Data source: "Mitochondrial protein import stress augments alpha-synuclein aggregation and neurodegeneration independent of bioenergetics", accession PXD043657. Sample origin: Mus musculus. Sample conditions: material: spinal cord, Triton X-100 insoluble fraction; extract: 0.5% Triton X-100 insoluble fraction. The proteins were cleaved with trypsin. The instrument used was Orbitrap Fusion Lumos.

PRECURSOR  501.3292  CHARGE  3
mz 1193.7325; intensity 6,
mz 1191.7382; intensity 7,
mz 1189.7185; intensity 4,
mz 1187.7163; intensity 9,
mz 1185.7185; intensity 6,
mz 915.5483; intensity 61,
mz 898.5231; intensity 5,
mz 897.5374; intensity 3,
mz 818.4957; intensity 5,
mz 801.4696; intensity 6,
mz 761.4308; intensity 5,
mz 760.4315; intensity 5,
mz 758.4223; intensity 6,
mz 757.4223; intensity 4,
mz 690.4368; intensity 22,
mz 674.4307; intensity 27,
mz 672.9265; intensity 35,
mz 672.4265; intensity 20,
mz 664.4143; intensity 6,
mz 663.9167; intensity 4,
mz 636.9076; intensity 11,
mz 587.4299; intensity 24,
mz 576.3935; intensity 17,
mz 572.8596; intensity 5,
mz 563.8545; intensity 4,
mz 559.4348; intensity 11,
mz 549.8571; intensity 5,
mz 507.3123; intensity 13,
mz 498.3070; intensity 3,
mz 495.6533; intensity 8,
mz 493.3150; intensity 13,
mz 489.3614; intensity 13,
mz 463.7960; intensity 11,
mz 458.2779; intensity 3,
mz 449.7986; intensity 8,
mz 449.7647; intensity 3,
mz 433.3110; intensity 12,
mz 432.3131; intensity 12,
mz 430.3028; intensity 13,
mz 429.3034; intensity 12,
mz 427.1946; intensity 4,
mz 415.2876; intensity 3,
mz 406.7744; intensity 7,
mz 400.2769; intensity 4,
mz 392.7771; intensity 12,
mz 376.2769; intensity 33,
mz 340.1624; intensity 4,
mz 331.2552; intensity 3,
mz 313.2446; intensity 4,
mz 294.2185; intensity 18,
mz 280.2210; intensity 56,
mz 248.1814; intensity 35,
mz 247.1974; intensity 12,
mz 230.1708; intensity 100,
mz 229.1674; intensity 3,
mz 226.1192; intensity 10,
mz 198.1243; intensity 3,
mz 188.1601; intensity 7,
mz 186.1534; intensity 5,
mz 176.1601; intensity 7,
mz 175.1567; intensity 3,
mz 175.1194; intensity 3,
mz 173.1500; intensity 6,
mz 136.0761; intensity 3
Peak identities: 376.28 (y1) | 489.36 (y2) | 576.39 (y3) | 690.44 (y4) | 818.50 (y5) | 915.55 (y6) | 458.28 (y6++) | 587.43 (b1) | 294.22 (b1++) | 406.77 (b3++) | 463.80 (b4++) | 507.31 (b5++) | 563.85 (b6++) | 672.43 (y4-H2O) | 801.47 (y5-NH3) | 897.54 (y6-H2O) | 898.52 (y6-NH3) | 449.76 (y6-NH3++) | 498.31 (b5-H2O++) | 559.43 (a1) | 495.65 (parent-NH3+++) | 340.16 (int(PQN)) | 427.19 (int(PQNS)) | 230.17 (whole tag)
Candidate peptides:
1. (tmt)-K(tmt)PQNSLK(tmt) (99%)
Chemical formula: C59[13C]12H123N14[15N]3O17
Intensity explained: 50%
Bond coverage: 6 of 6
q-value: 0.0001
Species: Mus musculus